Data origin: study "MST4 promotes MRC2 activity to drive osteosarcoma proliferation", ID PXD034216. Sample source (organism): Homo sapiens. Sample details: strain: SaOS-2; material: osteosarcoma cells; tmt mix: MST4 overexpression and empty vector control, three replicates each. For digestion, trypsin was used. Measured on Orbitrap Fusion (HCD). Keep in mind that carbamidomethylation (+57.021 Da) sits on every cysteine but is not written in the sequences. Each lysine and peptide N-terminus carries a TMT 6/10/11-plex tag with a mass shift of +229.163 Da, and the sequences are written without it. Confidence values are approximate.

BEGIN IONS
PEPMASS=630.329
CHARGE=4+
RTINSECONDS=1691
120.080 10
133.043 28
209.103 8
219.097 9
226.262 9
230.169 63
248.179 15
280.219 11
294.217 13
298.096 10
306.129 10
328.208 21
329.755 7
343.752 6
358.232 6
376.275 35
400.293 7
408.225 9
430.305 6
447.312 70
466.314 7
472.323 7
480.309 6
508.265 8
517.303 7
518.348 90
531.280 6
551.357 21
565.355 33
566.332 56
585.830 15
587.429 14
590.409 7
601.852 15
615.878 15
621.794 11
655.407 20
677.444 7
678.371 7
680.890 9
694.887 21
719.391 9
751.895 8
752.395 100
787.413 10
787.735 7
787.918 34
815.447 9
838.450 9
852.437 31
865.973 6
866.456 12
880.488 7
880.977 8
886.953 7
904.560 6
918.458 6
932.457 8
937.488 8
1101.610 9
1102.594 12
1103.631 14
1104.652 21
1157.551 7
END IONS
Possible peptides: {"KVLCGDAGEDAECHAAK": "confident"}
Chemical formula: C97[13C]12H179N26[15N]3O34S2 | Share of listed intensity explained: 63% | Bond coverage: 14 of 16 | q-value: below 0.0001 | Protein match: Importin-8 (IPO8, O15397) | Residues: 724-740 | Measured neutral mass: 2517.287 Da
Interpreted peaks: 752.395 is b10(2+) | 518.348 is y3 | 447.312 is y2 | 230.169 is intact tag | 566.332 is b6(2+) | 376.275 is y1 | 787.918 is b11(2+) | 852.437 is b12(2+) | 133.043 is C(cam) immonium | 328.208 is y4(2+) | 694.887 is b9(2+) | 655.407 is y4 | 601.852 is b7(2+) | 587.429 is b1 | 294.217 is b1(2+) | 298.096 is int(CH) | 408.225 is y5(2+) | 815.447 is y5 | 209.103 is int(HA) | 932.457 is b13(2+) | 508.265 is y7(2+) | 400.293 is b3(2+) | 343.752 is b2(2+) | 480.309 is b4(2+)